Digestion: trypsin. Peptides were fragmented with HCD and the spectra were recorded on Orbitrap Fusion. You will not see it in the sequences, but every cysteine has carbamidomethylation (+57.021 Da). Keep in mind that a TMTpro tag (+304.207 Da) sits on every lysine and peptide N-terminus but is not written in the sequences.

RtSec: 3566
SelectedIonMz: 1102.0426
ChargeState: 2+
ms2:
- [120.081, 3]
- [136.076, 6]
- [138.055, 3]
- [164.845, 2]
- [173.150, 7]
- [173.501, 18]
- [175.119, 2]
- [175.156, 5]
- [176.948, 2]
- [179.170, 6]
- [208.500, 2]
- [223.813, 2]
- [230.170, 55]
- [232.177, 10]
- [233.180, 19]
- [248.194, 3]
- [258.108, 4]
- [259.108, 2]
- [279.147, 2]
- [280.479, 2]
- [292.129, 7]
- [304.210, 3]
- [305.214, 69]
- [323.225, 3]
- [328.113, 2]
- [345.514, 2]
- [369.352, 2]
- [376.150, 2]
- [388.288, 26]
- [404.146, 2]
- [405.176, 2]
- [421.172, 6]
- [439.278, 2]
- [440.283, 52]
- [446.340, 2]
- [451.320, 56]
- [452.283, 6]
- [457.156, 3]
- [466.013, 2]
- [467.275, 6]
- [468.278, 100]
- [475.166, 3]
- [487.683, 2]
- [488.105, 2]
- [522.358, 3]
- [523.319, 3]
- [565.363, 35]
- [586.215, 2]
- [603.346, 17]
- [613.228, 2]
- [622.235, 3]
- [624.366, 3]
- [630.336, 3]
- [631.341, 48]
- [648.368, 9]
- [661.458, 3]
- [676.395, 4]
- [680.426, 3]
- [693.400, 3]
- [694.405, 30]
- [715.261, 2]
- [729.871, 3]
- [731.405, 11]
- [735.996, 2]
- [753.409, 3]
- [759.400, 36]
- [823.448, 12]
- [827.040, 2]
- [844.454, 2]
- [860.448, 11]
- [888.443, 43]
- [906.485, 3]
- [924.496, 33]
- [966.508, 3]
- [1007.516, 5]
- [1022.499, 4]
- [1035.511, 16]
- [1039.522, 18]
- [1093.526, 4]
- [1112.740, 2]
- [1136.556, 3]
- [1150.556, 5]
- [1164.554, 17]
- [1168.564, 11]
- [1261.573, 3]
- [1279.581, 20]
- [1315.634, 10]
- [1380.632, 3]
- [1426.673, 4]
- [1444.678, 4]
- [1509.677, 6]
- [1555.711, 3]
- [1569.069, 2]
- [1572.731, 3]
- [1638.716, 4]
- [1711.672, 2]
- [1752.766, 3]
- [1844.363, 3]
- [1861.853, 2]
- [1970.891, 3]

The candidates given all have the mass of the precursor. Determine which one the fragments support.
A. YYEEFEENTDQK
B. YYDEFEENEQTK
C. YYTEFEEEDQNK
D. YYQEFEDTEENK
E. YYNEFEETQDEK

D.

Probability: 99%
What each peak is:
120.081 imm. F
136.076 imm. Y
258.108 internal QE
292.129 internal YQ
305.214 cleaved tag
405.176 internal QEF
421.172 internal YQE
440.283 a(1)
451.320 y(1)
468.278 b(1)
475.166 internal EDTE
565.363 y(2)
603.346 a(2)
631.341 b(2)
676.395 y(3)-H2O
694.405 y(3)
731.405 a(3)
759.400 b(3)
823.448 y(4)
860.448 a(4)
888.443 b(4)
906.485 y(5)-H2O
924.496 y(5)
1007.516 a(5)
1022.499 y(6)-NH3
1035.511 b(5)
1039.522 y(6)
1093.526 precursor-NH3++
1136.556 a(6)
1150.556 y(7)-H2O
1164.554 b(6)
1168.564 y(7)
1261.573 b(7)-H2O
1279.581 b(7)
1315.634 y(8)
1380.632 b(8)
1426.673 y(9)-H2O
1444.678 y(9)
1509.677 b(9)
1555.711 y(10)-NH3
1572.731 y(10)
1638.716 b(10)
1752.766 b(11)